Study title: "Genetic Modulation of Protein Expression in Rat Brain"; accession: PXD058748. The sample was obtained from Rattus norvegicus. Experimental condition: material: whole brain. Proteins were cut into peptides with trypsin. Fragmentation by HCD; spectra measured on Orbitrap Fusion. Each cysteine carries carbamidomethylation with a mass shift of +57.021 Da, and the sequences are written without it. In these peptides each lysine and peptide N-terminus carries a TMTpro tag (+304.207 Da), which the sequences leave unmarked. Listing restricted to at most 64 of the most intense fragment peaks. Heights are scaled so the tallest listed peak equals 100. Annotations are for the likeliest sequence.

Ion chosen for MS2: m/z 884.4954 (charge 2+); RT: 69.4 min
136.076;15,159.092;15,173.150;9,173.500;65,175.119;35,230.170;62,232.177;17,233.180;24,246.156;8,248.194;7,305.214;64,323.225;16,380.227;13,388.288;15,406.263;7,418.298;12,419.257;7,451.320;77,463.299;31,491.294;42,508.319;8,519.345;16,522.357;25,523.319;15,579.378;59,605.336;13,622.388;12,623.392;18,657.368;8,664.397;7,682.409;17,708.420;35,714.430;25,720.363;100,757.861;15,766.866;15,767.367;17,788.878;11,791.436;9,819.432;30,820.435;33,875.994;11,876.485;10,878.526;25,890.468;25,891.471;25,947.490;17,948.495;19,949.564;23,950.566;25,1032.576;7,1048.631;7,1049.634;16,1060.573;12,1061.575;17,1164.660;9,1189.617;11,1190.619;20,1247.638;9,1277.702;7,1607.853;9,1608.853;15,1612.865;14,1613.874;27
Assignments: [(451.32, "y1"), (522.36, "y2"), (579.38, "y3"), (708.42, "y4"), (878.53, "y6"), (949.56, "y7"), (1048.63, "y8"), (1277.70, "y10"), (491.29, "b1"), (605.34, "b2"), (720.36, "b3"), (819.43, "b4"), (890.47, "b5"), (947.49, "b6"), (1060.57, "b7"), (1189.62, "b8"), (463.30, "a1"), (791.44, "a4"), (1032.58, "a7"), (159.09, "imm(W)"), (305.21, "tag ion"), (891.47, "b5 isotope"), (948.50, "b6 isotope"), (950.57, "y7 isotope")]
Call: WNDVAGLEGAK
Confidence: 99%
Mods: only the fixed ones | Monoisotopic mass: 1766.9812 Da | Precursor error: -2.8 ppm | Source protein: Vacuolar protein sorting-associated protein 4A (Vps4a, Q793F9) | Protein positions: 126-136 | Species: Rattus norvegicus | Neutral mass: 1766.976 Da | Order not fixed by the main ion series: none